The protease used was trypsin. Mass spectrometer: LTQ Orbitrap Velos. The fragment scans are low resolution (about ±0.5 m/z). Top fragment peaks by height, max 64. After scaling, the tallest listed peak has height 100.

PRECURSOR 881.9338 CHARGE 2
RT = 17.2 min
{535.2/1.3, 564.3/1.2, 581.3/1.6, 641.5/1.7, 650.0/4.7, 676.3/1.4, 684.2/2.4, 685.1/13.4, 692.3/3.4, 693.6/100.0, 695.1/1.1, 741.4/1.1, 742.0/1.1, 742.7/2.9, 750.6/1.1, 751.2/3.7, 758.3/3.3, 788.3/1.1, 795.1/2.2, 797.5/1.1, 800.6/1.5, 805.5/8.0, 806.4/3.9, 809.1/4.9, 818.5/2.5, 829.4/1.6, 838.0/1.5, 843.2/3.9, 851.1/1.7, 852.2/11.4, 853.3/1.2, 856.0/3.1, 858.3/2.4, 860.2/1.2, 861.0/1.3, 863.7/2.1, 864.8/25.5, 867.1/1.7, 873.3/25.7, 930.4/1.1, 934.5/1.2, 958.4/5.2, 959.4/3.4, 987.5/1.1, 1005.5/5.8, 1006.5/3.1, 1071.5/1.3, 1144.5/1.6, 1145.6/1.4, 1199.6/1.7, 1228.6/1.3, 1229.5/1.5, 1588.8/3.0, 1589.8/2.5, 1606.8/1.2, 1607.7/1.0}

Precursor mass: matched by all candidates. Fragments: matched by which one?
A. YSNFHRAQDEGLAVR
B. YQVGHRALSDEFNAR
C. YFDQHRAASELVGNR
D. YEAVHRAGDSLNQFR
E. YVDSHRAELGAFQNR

E
Looking at matched b and y ions, we get 5 for A, 7 for B, 3 for C, 5 for D and 17 for E.

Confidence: near certain, 99%
Peaks accounted for: y4 (564.3), y6 (692.3), y7 (805.5), y9 (1005.5), y11++ (650.0), y12++ (693.6), b6 (758.3), b8 (958.4), b9 (1071.5), b11 (1199.6), b14 (1588.8), y7 isotope (806.4), b8 isotope (959.4), y9 isotope (1006.5), b14 isotope (1589.8)